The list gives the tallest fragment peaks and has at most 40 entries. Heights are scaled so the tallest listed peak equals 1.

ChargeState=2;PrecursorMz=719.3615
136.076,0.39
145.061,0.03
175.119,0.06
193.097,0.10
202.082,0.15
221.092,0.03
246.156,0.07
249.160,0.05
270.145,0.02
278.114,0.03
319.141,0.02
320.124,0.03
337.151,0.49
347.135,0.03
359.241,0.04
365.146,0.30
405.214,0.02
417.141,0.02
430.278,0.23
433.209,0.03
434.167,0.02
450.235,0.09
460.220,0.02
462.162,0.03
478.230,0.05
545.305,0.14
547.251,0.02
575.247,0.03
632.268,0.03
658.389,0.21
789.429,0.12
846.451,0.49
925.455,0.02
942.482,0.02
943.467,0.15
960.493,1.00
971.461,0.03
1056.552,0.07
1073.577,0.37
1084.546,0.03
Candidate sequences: {"SGGYINGMLDAIAR": 0.99}
Mods: none | Elemental formula: C61H100N18O20S | Calculated monoisotopic mass: 1436.7082 Da | Explained intensity: 93% | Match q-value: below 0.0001 | Residues whose order the peaks leave open: S1-G2
Peak assignments:
136.076 → immonium Y
145.061 → b2
175.119 → y1
193.097 → internal-GY-CO
202.082 → b3
221.092 → internal-GY
246.156 → y2
278.114 → internal-GGY
337.151 → a4
347.135 → b4-H2O
359.241 → y3
365.146 → b4
430.278 → y4
450.235 → a5
460.220 → b5-H2O
478.230 → b5
545.305 → y5
575.247 → b6-NH3
632.268 → b7-NH3
658.389 → y6
789.429 → y7
846.451 → y8
942.482 → y9-H2O
943.467 → y9-NH3
960.493 → y9
1056.552 → y10-NH3
1073.577 → y10

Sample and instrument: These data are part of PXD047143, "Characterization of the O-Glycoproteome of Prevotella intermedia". The biological source of the sample is Prevotella intermedia ATCC 25611 = DSM 20706. The sample: strain: ATCC 25611. Proteins were subjected to digestion with trypsin. Measured on Orbitrap Fusion Lumos.